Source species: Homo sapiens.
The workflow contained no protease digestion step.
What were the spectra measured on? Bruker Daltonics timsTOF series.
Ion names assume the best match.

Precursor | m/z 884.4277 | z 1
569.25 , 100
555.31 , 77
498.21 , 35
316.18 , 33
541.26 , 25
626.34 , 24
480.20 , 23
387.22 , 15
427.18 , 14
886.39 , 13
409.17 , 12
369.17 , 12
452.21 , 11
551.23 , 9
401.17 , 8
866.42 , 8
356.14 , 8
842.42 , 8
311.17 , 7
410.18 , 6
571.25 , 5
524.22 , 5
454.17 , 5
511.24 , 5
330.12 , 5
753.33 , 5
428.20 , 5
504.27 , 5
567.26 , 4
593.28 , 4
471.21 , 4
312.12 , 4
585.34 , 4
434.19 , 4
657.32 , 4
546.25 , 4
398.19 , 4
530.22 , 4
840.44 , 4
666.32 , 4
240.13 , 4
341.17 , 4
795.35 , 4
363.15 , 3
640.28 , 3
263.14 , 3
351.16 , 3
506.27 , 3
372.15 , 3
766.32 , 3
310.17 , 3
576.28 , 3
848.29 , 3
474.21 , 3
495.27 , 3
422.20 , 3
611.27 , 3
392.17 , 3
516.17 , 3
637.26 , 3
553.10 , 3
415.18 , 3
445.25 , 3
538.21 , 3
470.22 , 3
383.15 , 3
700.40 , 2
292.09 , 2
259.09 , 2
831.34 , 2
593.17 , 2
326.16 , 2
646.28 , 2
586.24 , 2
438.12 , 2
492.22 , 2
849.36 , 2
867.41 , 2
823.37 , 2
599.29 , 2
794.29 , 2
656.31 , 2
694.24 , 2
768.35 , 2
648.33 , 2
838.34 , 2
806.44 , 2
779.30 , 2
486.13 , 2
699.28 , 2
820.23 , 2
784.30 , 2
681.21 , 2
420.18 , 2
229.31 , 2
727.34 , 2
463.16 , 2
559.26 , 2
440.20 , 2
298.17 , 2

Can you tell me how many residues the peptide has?
9 residues in total.

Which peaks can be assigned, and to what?
ion	m/z
y3	316.18
y4	387.22
y6	555.31
y7	626.34
b2	259.09
b3	330.12
b4	427.18
b5	498.21
b6	569.25
b7	666.32
b8	753.33
y3-H2O	298.17
b4-H2O	409.17
b5-H2O	480.20
b6-H2O	551.23
a5	470.22
a6	541.26
parent-H2O	866.42
parent-NH3	867.41
internal APA	240.13
internal APAA	311.17
internal EAPA	369.17

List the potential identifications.
#1 EEAPAAPSL, very strong, 99%

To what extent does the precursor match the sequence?
Compared with the calculated m/z (884.4360), the error amounts to -9.4 ppm.

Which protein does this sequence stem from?
MICAL-like protein 1 (MICALL1, Q8N3F8), residues 436 to 444.